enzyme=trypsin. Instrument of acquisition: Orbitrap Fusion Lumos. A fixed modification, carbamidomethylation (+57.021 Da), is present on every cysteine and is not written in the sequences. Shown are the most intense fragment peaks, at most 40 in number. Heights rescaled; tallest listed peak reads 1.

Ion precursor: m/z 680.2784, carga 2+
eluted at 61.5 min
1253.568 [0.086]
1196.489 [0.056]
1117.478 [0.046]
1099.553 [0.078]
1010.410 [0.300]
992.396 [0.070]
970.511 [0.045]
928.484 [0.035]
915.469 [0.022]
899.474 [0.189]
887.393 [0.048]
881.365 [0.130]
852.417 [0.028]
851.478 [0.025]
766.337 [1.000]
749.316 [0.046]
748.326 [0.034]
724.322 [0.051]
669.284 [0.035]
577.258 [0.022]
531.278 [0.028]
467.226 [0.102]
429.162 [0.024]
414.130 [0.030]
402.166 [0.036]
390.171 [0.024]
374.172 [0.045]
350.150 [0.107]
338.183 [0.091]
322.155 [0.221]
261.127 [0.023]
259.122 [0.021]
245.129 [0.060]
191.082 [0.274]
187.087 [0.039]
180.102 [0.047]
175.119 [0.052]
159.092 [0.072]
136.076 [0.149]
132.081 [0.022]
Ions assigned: [(175.119, "y1 +R"), (338.183, "y2 +Y"), (467.226, "y3 +E"), (669.284, "y5 +SD"), (766.337, "y6 +P"), (881.365, "y7 +D"), (1010.410, "y8 +E"), (1196.489, "y9 +W"), (350.150, "b2 +YW"), (748.326, "y6-H2O"), (749.316, "y6-NH3"), (992.396, "y8-H2O"), (322.155, "a2"), (429.162, "internal-EDPS"), (136.076, "immonium Y"), (159.092, "immonium W")]
First choice: YWEDPSDEYR [99%]
Calculated monoisotopic mass: 1358.5415 Da; Precursor mass error: +0.5 ppm; Intensity explained: 65%; Measured neutral mass: 1358.542 Da; Stretches of unproven order: S6-D7
Likely co-fragmented peptide: LM(+15.99)EAPANIMTPR (2+, m/z 680.34): b2 261.127, b3 390.171, y8 899.474, y9 970.511, y10 1099.553